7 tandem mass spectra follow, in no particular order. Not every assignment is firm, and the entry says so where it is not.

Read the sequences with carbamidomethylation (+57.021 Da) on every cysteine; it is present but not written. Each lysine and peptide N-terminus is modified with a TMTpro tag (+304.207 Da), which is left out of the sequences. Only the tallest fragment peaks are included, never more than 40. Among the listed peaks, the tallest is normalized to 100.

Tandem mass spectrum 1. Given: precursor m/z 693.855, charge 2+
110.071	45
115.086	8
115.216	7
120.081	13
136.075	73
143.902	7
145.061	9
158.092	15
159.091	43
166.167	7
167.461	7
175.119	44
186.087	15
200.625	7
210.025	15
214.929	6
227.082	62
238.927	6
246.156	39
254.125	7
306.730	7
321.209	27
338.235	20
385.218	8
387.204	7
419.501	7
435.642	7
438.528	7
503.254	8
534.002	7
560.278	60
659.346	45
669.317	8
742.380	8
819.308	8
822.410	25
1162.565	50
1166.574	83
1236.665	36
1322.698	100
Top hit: none found
Measured neutral mass: 1385.695 Da

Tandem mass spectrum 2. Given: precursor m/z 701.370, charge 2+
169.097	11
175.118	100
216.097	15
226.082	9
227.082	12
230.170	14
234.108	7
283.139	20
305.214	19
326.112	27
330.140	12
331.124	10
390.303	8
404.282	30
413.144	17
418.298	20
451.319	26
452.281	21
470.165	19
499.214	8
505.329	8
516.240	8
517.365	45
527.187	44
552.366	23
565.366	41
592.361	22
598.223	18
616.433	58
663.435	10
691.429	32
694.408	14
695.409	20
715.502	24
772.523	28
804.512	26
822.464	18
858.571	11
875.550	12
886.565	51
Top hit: no confident match
Measured neutral mass: 1400.725 Da

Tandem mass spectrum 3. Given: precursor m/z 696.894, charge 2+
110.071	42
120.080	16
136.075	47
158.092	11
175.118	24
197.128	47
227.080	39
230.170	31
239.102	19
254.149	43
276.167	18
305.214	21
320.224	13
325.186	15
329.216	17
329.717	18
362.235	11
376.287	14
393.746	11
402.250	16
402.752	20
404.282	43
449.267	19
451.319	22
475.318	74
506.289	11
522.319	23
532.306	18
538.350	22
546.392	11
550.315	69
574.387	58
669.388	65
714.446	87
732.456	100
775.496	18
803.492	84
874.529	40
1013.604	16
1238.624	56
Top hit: not identified
Measured neutral mass: 1391.773 Da

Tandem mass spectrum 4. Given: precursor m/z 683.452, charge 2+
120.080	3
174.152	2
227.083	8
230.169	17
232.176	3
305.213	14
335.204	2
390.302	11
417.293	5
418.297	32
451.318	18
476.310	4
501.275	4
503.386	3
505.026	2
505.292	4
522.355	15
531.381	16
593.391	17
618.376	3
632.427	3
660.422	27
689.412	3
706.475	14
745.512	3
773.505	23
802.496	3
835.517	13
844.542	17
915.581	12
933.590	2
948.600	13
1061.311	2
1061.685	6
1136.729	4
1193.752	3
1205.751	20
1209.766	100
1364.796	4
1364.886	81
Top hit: ILELAAK
Estimated probability: 35%
Runners-up: ILEALAK (confidence 30%)
The order of two neighbouring residues is in doubt.
Measured neutral mass: 1364.889 Da
Ion assignments, assuming the first:
ion	m/z
b1	418.297
b3	660.422
b4	773.505
y1	451.318
b5	844.542
y3	593.391
b2	531.381
y2	522.355
intact tag	305.213
y4	706.475
y5	835.517
y6	948.600
b6	915.581
a1	390.302
a2	503.386
a4	745.512
a3	632.427

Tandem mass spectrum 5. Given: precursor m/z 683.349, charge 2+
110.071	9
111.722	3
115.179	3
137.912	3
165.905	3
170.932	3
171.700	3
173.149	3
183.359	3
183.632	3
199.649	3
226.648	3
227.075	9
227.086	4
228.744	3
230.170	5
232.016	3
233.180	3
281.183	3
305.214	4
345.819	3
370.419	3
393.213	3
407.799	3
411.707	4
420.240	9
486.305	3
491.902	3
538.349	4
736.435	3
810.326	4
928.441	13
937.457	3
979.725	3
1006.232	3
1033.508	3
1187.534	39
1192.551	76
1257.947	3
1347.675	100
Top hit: unidentified
Measured neutral mass: 1364.683 Da

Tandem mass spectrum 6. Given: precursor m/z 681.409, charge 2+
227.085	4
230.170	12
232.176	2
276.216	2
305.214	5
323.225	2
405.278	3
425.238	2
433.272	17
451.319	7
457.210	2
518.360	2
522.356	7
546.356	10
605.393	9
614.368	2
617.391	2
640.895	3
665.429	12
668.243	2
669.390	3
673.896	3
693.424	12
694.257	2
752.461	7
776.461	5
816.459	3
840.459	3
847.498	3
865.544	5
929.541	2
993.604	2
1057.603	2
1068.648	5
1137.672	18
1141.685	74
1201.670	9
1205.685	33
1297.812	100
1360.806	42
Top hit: GALM[+15.9949]FAK
Estimated probability: 50%
Measured neutral mass: 1360.803 Da
Ion assignments:
ion	m/z
b2	433.272
b3	546.356
y4-CH4SO	752.461
y2	522.356
y1	451.319
intact tag	305.214
y5-CH4SO	865.544
b5-CH4SO	776.461
y4	816.459
b6-CH4SO	847.498
b5	840.459
a2	405.278
a3	518.360
y5	929.541

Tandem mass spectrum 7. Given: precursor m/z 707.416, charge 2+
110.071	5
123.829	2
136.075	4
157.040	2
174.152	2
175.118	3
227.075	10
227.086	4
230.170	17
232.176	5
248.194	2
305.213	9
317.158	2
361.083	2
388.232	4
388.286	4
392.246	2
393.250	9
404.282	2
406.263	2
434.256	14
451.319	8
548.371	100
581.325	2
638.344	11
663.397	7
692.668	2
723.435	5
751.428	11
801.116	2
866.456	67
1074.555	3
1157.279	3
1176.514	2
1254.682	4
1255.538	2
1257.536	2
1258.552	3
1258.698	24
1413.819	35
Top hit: EFGIDPK
Estimated probability: 85%
Share of listed intensity explained: 68%; Measured neutral mass: 1412.817 Da
Ion assignments:
ion	m/z
y2	548.371
b5	866.456
precursor	1413.819
b1	434.256
b4	751.428
b3	638.344
intact tag	305.213
y1	451.319
y3	663.397
a4	723.435
b2	581.325
a1	406.263

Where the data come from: Sample species: Rattus norvegicus. Recorded for this sample: material: primary neurons. The proteins underwent trypsin digestion. The mass spectrometer was Orbitrap Exploris 480. Processing: isotope clusters collapsed and converted to charge 1; other peaks left as measured.